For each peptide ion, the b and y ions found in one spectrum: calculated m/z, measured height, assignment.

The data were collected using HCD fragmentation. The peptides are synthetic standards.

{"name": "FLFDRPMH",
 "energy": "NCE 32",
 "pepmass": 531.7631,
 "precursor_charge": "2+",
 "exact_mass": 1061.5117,
 "moz": [802.366,156.077,655.298,915.451,458.229,261.160,540.271,401.687,907.449,384.170,679.356,523.255,287.117,408.228],
 "relInt": [100.0,22.0,19.0,18.0,14.0,13.0,11.0,9.0,8.0,5.0,4.0,2.0,1.0,1.0],
 "ann": ["y6","y1","y5","y7","y7 2+","b2","y4","y6 2+","b7","y3","b5","b4","y2","b3"]}

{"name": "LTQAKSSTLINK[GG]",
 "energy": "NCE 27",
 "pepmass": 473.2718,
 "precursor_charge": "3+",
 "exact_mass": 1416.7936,
 "moz": [375.199,261.156,215.139,930.525,488.283,817.441,652.862,602.338,244.645,414.235,716.394,601.367,538.309,343.198,465.766,629.362,395.227,409.224,542.330,702.414,789.446,876.479,301.187,579.330,1004.573,1043.609,1075.611,188.103,358.701,438.743,502.790,522.308],
 "relInt": [100.0,77.0,40.0,36.0,32.0,27.0,26.0,14.0,11.0,10.0,10.0,7.0,6.0,5.0,5.0,5.0,4.0,4.0,4.0,3.0,3.0,3.0,2.0,2.0,2.0,2.0,2.0,1.0,1.0,1.0,1.0,1.0],
 "ann": ["y2","y1","b2","b9","y3","b8","y11 2+","y10 2+","y3 2+","b4","b7","y4","y9 2+","b3","b9 2+","b6","y6 2+","b8 2+","b5","y5","y6","y7","y4 2+","b11 2+","y8","b10","y9","y2 2+","b7 2+","y7 2+","y8 2+","b10 2+"]}

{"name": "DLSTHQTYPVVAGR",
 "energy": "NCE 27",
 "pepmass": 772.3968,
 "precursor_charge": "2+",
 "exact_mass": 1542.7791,
 "moz": [990.537,564.301,862.478,598.367,658.341,714.883,761.430,682.315,614.825,554.257,783.363,1127.596,946.427,303.178,229.118,1241.616,402.246,232.140,1142.548,1228.643,1312.653,175.119,316.150],
 "relInt": [100.0,79.0,75.0,57.0,53.0,45.0,39.0,37.0,35.0,29.0,25.0,25.0,19.0,14.0,11.0,10.0,9.0,7.0,7.0,6.0,6.0,5.0,4.0],
 "ann": ["y9","y10 2+","y8","y6","y12 2+","y13 2+","y7","b6","y11 2+","b5","b7","y10","b8","y3","b2","b11","y4","y2","b10","y11","b12","y1","b3"]}

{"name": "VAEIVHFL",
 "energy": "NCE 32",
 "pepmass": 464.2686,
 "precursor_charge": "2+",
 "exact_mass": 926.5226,
 "moz": [416.229,171.113,828.461,757.424,515.298,628.382,279.170,300.155,132.102,413.239,649.367],
 "relInt": [100.0,64.0,42.0,35.0,28.0,18.0,14.0,13.0,10.0,7.0,2.0],
 "ann": ["y3","b2","y7","y6","y4","y5","y2","b3","y1","b4","b6"]}

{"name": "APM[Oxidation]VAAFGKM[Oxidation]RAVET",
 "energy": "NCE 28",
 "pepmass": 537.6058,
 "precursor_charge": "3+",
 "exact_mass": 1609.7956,
 "moz": [721.860,648.342,722.350,598.808,120.066,169.097,770.387,415.201,563.290,746.376,316.133,454.237,486.238,527.771,557.275,681.855,907.467],
 "relInt": [100.0,76.5,76.5,58.8,35.3,29.4,23.5,17.6,17.6,17.6,11.8,11.8,11.8,11.8,11.8,11.8,5.9],
 "ann": ["y13 2+","y12 2+","y6","y11 2+","y1","b2","y14 2+","b4","y10 2+","b14 2+","b3","y8 2+","b5","y9 2+","b6","b13 2+","y8"]}

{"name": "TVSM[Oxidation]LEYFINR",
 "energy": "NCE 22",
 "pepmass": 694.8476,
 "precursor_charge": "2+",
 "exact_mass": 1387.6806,
 "moz": [594.790,1188.572,841.420,201.123,712.378,954.504,549.314,289.162,402.246,1101.540,677.317,548.275,840.381,175.119,288.155,551.273,435.191,644.324,1100.533,987.449],
 "relInt": [100.0,64.0,34.0,32.0,31.0,30.0,23.0,15.0,14.0,12.0,10.0,9.0,7.0,6.0,6.0,6.0,5.0,5.0,4.0,3.0],
 "ann": ["y9 2+","y9","y6","b2","y5","y7","y4","y2","y3","y8","b6","b5","b7","y1","b3","y8 2+","b4","y10 2+","b9","b8"]}